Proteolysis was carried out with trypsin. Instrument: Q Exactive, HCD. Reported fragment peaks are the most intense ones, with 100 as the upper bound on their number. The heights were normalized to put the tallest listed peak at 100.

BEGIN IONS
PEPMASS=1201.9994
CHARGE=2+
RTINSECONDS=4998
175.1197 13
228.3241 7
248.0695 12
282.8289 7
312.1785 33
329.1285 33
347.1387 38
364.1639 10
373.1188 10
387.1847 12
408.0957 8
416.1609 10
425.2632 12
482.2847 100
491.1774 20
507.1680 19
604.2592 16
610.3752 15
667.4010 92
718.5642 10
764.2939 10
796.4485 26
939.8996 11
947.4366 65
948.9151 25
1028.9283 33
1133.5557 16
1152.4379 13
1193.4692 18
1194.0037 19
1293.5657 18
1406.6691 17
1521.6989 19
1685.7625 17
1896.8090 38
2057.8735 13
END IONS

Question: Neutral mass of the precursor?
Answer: 2401.984 Da, from (m/z − 1.00728) × 2.

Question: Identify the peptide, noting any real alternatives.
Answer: C[+57.0215]SVC[+57.0215]PDYDLC[+57.0215]SVC[+47.9847]EGKGLHR
Estimated confidence: very likely, 90%
Competing matches: none found

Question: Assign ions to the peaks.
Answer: 175.1197 [y1] | 312.1785 [y2] | 425.2632 [y3] | 482.2847 [y4] | 610.3752 [y5] | 667.4010 [y6] | 796.4485 [y7] | 947.4366 [y8] | 1133.5557 [y10] | 1293.5657 [y11] | 1406.6691 [y12] | 1521.6989 [y13] | 1896.8090 [y16] | 948.9151 [y16++] | 1028.9283 [y17++] | 248.0695 [b2] | 347.1387 [b3] | 507.1680 [b4] | 939.8996 [y16-H2O++] | 329.1285 [b3-H2O] | 1193.4692 [prec-NH3++] | 373.1188 [int(C[+57.0215]PD)] | 491.1774 [int(PDYD)] | 604.2592 [int(PDYDL)] | 764.2939 [int(PDYDLC[+57.0215])]

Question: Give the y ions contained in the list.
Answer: y1, y2, y3, y4, y5, y6, y7, y8, y10, y11, y12, y13, y16 and y17.

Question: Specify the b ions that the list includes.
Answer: b2, b3 and b4.

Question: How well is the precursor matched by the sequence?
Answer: Using the theoretical m/z of 1201.9952, one obtains an error of +3.5 ppm.

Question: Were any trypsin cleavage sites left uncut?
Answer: Yes: after K16 (1 in all).